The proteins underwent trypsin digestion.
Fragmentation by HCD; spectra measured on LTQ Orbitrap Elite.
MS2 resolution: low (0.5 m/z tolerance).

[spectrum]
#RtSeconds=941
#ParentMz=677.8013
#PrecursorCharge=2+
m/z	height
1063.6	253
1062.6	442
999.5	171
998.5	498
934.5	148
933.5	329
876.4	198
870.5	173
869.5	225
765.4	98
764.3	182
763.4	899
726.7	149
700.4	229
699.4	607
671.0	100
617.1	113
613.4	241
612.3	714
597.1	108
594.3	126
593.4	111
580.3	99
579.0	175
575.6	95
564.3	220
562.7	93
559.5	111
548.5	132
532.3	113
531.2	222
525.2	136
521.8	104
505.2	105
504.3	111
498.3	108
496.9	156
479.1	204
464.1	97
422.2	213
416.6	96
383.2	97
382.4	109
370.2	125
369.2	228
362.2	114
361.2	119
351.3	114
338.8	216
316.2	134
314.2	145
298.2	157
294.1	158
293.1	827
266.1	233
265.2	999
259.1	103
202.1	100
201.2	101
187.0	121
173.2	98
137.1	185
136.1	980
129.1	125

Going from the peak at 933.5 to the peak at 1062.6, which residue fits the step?
It works out to 129.1, which fits glutamate (E) (residue mass 129.0).

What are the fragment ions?
a2 265.2, b2 293.1, y5++ 338.8, y6++ 382.4, b3 422.2, b4 479.1, y6 763.4, y6 13C 764.3, y7 876.4, y8 933.5, y8 13C 934.5, y9 1062.6, y9 13C 1063.6

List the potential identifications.
YEEGLSPEQM(ox)R
Confidence: 0.99